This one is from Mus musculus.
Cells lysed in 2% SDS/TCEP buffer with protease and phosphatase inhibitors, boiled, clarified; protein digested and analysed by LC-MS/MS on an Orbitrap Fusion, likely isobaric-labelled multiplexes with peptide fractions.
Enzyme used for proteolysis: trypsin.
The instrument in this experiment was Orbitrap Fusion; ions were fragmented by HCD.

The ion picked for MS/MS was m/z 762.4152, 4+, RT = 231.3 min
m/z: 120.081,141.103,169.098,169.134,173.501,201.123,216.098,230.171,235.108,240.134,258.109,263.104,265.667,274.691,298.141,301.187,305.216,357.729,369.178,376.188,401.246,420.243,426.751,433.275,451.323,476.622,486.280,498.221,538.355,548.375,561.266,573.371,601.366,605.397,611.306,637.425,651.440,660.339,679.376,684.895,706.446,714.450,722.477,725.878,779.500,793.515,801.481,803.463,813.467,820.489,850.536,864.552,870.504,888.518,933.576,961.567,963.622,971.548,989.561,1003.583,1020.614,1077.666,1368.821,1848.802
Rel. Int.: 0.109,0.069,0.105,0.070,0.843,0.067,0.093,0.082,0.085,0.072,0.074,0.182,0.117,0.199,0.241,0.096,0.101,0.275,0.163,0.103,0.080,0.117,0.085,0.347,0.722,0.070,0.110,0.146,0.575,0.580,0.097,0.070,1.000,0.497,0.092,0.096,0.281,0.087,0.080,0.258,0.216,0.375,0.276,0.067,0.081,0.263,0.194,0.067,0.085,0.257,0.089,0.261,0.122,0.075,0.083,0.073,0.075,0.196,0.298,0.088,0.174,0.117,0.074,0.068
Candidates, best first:
1. [+304.2071]-GAPAISSTPAEAELAGEGISINTGPK[+304.2071] - probable
Molecular formula: C120[13C]14H222N30[15N]4O45; Calculated mass: 3045.6479 Da; Explained intensity: 56%; Backbone bonds with an ion: 13 of 25; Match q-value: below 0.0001; From protein: Phosducin-like protein (Pdcl, Q9DBX2); Protein positions: 35-60; Taxon: Mus musculus; Residues whose order the peaks leave open: G1-A2, P3-A4, P9-I19
Assignments:
y1+	451.323
y2+	548.375
y2++	274.691
y3+	605.397
y4+	706.446
y5+	820.489
y6+	933.576
y7+	1020.614
b2+	433.275
b4+	601.366
b5+	714.450
b6+	801.481
b7+	888.518
b8+	989.561
y5-NH3+	803.463
y7-NH3+	1003.583
b7-H2O+	870.504
b8-H2O+	971.548
a4+	573.371
a8+	961.567
internal AP-CO	141.103
internal AP	169.098
internal IS	201.123
internal NT	216.098
internal APA	240.134
internal AGE	258.109
internal PAE	298.141
internal PAEA	369.178
internal PAEAE	498.221
internal PAEAEL	611.306
tag ion	305.216